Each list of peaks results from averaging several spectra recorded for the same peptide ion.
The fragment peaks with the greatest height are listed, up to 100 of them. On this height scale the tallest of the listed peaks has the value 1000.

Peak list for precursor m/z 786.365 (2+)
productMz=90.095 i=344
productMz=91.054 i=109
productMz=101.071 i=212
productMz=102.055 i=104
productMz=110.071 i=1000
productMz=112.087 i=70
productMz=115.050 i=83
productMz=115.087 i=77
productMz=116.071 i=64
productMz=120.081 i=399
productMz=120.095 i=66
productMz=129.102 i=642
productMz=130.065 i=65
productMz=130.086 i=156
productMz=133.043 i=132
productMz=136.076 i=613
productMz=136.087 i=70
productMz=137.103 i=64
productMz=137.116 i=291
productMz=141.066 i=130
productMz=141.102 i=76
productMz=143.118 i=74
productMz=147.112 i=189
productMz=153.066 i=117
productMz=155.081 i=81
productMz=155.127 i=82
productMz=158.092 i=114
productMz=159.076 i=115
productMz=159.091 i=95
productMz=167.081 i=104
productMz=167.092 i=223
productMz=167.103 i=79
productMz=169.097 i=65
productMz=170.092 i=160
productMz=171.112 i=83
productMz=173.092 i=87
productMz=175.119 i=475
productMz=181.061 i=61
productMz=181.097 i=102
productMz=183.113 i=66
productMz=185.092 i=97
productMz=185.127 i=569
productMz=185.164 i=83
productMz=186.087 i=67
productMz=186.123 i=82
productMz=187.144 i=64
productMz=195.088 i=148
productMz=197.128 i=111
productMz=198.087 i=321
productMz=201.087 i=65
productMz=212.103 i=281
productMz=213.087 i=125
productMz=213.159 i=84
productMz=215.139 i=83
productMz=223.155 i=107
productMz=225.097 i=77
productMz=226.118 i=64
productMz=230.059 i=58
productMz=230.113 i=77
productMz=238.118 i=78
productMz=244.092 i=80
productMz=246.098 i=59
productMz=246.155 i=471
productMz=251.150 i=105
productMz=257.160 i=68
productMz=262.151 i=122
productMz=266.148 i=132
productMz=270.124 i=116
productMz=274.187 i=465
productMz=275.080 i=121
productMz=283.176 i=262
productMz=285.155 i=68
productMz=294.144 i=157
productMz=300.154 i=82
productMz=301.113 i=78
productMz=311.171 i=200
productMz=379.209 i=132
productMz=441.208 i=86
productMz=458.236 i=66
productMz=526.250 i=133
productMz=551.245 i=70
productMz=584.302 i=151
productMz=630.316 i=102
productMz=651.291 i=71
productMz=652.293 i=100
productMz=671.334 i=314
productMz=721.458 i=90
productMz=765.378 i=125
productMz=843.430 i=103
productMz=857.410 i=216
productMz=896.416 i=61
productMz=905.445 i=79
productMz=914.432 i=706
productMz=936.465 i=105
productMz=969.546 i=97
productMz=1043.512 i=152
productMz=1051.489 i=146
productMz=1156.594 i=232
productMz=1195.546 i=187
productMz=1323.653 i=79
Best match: ASAFGSHGWSGGAVDR[+10.0083]
Posterior probability: 99%
Lower-ranked matches: none found
PTMs: a heavy SILAC label on R16; Chemical formula: C61[13C]6H96N18[15N]4O22; Bonds covered: 10 of 15; Protein: Anaerobic nitric oxide reductase flavorubredoxin (norV, Q46877)
Assigned peaks: 185.127 y1; 300.154 y2; 584.302 y6; 671.334 y7; 857.410 y8; 914.432 y9; 1051.489 y10; 526.250 y10++; 1195.546 y12; 159.076 b2; 230.113 b3; 896.416 y9-H2O; 141.066 b2-H2O; 212.103 b3-H2O; 186.087 int(GGA); 285.155 int(GGAV); 110.071 imm H; 120.081 imm F; 159.091 imm W

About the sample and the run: The sample derives from Escherichia coli. The method of fragmentation was HCD.